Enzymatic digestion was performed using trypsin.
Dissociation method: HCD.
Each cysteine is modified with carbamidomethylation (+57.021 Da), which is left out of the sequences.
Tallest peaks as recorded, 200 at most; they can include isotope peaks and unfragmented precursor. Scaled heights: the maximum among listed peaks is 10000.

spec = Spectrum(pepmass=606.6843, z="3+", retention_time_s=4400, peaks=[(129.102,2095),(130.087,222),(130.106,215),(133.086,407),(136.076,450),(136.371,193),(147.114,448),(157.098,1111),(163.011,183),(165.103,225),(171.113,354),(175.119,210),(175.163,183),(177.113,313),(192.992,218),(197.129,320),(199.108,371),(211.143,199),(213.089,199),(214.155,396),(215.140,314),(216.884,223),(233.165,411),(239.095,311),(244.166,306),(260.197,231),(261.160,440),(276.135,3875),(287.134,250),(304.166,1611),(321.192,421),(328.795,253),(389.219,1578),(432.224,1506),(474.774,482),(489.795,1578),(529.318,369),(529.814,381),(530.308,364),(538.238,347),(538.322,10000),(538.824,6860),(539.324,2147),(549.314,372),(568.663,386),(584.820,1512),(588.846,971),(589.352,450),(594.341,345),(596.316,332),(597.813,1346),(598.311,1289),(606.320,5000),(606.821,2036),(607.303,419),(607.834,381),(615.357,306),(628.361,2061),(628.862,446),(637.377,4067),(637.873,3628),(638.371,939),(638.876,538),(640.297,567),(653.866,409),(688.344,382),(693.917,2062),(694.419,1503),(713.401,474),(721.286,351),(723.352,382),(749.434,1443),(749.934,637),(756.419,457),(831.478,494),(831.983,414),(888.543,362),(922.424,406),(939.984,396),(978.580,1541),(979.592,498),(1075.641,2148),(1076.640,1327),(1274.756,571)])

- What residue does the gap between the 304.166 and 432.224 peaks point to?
  Here the gap is 128.058, a match for glutamine (Q) with its residue mass of 128.059.

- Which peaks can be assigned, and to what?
  129.102 a1, 130.087 y1-NH3, 130.106 a1 isotope, 147.114 y1, 157.098 b1, 171.113 int. PT-CO, 199.108 int. PT, 211.143 int. LP, 260.197 y2, 276.135 int. FQ, 304.166 b2, 389.219 int. FQL, 432.224 b3, 489.795 y8++, 529.318 y9-H2O++, 529.814 y9-NH3++, 538.322 y9++, 538.824 y9++ isotope, 539.324 y9++ 2nd isotope, 588.846 y10++, 589.352 y10++ isotope, 628.361 y11-H2O++, 628.862 y11-H2O++ isotope, 637.377 y11++, 637.873 y11++ isotope, 638.371 y11++ 2nd isotope, 638.876 y11++ 3rd isotope, 693.917 y12++, 694.419 y12++ isotope, 749.434 y13-NH3++, 749.934 y13-NH3++ isotope, 831.478 y14++, 831.983 y14++ isotope, 978.580 y8, 1075.641 y9, 1076.640 y9 isotope

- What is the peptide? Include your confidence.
  (carb)-LFQLPTPPLSRHQLK
Est. probability: 99%